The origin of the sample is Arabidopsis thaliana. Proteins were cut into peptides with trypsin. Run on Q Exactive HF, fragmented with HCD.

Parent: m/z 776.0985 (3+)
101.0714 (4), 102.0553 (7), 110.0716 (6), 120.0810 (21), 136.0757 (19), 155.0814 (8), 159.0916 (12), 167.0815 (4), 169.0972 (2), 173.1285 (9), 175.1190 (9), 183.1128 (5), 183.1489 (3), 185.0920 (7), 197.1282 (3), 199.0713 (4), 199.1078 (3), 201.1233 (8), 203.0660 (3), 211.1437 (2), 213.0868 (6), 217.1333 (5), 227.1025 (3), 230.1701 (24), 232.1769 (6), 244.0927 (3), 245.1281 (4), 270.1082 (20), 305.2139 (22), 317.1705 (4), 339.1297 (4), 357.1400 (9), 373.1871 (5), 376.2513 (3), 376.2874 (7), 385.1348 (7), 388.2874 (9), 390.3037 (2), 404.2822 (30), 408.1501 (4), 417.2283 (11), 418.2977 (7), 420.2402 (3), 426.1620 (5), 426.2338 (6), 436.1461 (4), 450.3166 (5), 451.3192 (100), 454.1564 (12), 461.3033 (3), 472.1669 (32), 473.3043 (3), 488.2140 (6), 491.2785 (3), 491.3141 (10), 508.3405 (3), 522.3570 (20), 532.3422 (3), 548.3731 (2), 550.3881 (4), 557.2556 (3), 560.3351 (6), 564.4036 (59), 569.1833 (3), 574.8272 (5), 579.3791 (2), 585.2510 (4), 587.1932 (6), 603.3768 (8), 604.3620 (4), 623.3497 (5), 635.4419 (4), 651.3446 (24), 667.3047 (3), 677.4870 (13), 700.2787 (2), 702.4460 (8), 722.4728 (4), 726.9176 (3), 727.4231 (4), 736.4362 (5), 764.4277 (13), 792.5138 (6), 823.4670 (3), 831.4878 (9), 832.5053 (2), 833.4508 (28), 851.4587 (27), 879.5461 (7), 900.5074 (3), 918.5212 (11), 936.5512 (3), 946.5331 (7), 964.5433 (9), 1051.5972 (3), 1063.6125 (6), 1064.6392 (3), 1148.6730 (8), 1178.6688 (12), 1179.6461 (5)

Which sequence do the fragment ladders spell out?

Taking the precursor at m/z 776.0985 with its charge of 3+, we get a neutral mass of 2325.274 Da.

Reading the y ions from the C-terminus, with water plus a proton (19.018) as the start:
y1 451.3192: +432.3014 = K(+304.21)
y2 564.4036: +113.0844 = L/I
y3 677.4870: +113.0834 = L/I
y4 792.5138: +115.0268 = D
y5 879.5461: +87.0323 = S
y7 1051.5972: +172.0511 = tentatively D + G, order unknown
MH+ - last y ion: 1274.68 = unidentified residues

Beginning at a proton (1.007), read the b ions from the N-terminus:
b1 404.2822: +403.2749 = V with the terminal +304.21
b2 491.3141: +87.0319 = S
b3 651.3446: +160.0305 = C(+57.02)
b4 764.4277: +113.0831 = L/I
b5 851.4587: +87.0310 = S
b6 964.5433: +113.0846 = L/I
b7 1063.6125: +99.0692 = V

Joining the ladders at b 1063.6125 and y 1051.5972: 212.08 = tentatively D + P, order unknown

Together the steps give [TMTpro]-VSC[Carbamidomethyl]LSLV{212.08}{172.0511}SDLLK[TMTpro], with each open stretch written as its mass. L is written for L/I.

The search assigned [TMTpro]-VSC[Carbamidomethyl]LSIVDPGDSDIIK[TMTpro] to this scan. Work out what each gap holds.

The gap of 212.08 is DP, calculated 212.080.
The gap of 172.0511 is GD, calculated 172.048.
Total: 2325.275 Da calculated, 2325.274 Da from the precursor.

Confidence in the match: confident
Fragment matches:
mz,ion
451.32,y1
564.40,y2
472.17,internal PGDSD
404.28,b1
833.45,b5-H2O
851.46,b5
651.34,b3
305.21,cleaved tag
270.11,internal DPG
764.43,b4
677.49,y3
491.31,b2
357.14,internal PGDS
173.13,internal LS-CO
964.54,b6
201.12,internal LS
155.08,internal PG
376.29,a1
946.53,b6-H2O
185.09,internal DP-CO
385.13,internal DPGD
879.55,y5
1063.61,b7
213.09,internal DP
792.51,y4
183.11,internal LS-H2O
574.83,y8++
736.44,a4
623.35,a3
585.25,internal PGDSDI
936.55,a6
203.07,internal DS
1051.60,y7
823.47,a5
473.30,b2-H2O